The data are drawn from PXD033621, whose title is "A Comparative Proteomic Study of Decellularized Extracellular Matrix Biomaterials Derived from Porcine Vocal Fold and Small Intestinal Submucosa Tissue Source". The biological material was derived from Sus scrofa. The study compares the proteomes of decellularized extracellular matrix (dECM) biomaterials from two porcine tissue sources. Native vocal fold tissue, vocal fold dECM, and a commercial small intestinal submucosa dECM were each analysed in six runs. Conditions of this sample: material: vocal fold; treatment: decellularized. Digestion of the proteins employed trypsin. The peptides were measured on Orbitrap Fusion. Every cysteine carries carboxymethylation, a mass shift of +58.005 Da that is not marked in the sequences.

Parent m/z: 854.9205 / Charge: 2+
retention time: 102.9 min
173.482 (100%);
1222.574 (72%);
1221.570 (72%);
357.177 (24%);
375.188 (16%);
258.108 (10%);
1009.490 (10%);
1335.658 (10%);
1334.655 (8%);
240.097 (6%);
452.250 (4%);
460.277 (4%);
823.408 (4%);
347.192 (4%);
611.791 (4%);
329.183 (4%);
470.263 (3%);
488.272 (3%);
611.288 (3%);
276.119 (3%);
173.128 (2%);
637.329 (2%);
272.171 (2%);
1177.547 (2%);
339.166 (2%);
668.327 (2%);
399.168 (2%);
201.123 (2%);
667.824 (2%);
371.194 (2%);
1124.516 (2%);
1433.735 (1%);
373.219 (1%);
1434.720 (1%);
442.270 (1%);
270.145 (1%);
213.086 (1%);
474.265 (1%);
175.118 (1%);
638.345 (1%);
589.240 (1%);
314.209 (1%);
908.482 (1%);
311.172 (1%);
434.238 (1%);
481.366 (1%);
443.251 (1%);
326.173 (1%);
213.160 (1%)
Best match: SSTVIPDWWYTTPR
Confidence in the match: 99%
Other candidates: none
Formula: C80H113N19O23
Monoisotopic mass: 1707.8257 Da
Error: +0.5 ppm
Intensity explained: 67%
Bond coverage: 11 of 13
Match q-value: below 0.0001
Protein's organism: Sus scrofa
Measured neutral mass: 1707.826 Da
Fragment matches:
mz,ion
173.128,int(TV-CO)
175.118,y1
201.123,int(TV)
213.086,int(PD)
213.160,int(VI)
258.108,b3-H2O
272.171,y2
276.119,b3
314.209,int(TVI)
326.173,int(IPD)
347.192,a4
357.177,b4-H2O
373.219,y3
375.188,b4
399.168,int(PDW)
460.277,a5
470.263,b5-H2O
474.265,y4
488.272,b5
611.288,y9 2+
611.791,y9 2+ 13C
637.329,y5
667.824,y10 2+
668.327,y10 2+ 13C
823.408,y6
1009.490,y7
1124.516,y8
1221.570,y9
1222.574,y9 13C
1334.655,y10
1335.658,y10 13C